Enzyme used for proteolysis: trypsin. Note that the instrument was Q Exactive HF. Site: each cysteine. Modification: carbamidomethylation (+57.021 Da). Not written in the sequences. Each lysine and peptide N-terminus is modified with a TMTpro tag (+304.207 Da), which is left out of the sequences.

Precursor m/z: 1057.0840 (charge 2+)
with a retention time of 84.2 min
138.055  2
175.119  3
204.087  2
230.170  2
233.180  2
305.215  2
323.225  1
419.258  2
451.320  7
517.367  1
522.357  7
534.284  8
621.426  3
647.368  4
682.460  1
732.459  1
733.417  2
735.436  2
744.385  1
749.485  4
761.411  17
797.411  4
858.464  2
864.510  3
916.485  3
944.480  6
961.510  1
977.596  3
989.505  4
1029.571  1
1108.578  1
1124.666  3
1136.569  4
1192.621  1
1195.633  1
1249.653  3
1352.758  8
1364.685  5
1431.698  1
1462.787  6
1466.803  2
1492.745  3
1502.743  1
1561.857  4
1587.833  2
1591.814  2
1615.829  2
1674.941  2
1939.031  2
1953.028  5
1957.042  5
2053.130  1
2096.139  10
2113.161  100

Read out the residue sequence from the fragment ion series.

Since the precursor at m/z 1057.0840 has charge 2+, its neutral mass is 2112.153 Da.

From a start of water plus a proton (19.018), the y ions read from the C-terminal end:
y1 451.320: +432.302 = K(+304.21)
y2 522.357: +71.037 = A
y3 621.426: +99.069 = V
y4 749.485: +128.059 = Q
y5 864.510: +115.025 = D
y6 977.596: +113.086 = L/I
y7 1124.666: +147.070 = F
y9 1352.758: +228.092 = possibly D + L/I, or E + V, or M + P, or N + N (order not shown)
y10 1466.803: +114.045 = N
From: last y ion; to: whole peptide (MH+); difference: 646.36 = residues not identified by this step

b fragments, read from the N-terminus, starting with one proton (1.007):
b1 419.258: +418.251 = N with the terminal +304.21
b2 534.284: +115.026 = D
b3 647.368: +113.084 = L/I
b4 761.411: +114.043 = N
b5 858.464: +97.053 = P
b6 989.505: +131.041 = M
b7 1136.569: +147.064 = F
b8 1249.653: +113.084 = L/I
b9 1364.685: +115.032 = D
b10 1492.745: +128.060 = Q
b11 1591.814: +99.069 = V
Subtract the last b ion from the whole peptide (MH+, less water): 503.34 = possibly A + K(+304.21) (order not shown)

The matched sequence, NDLNPMFLDQVAK, has a theoretical mass of 2112.153 Da. These steps cannot tell L from I.

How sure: 0.99
Identified fragments:
- parent, 2113.161
- b4, 761.411
- y9, 1352.758
- b2, 534.284
- y1, 451.320
- y2, 522.357
- b9, 1364.685
- b6, 989.505
- y4, 749.485
- b7, 1136.569
- b3, 647.368
- y5, 864.510
- y6, 977.596
- b10, 1492.745
- y7, 1124.666
- y3, 621.426
- b8, 1249.653
- intact tag, 305.215
- b5, 858.464
- b11, 1591.814
- a4, 733.417
- b1, 419.258
- y10, 1466.803
- y4-NH3, 732.459
- a6, 961.510
- a7, 1108.578
- b4-NH3, 744.385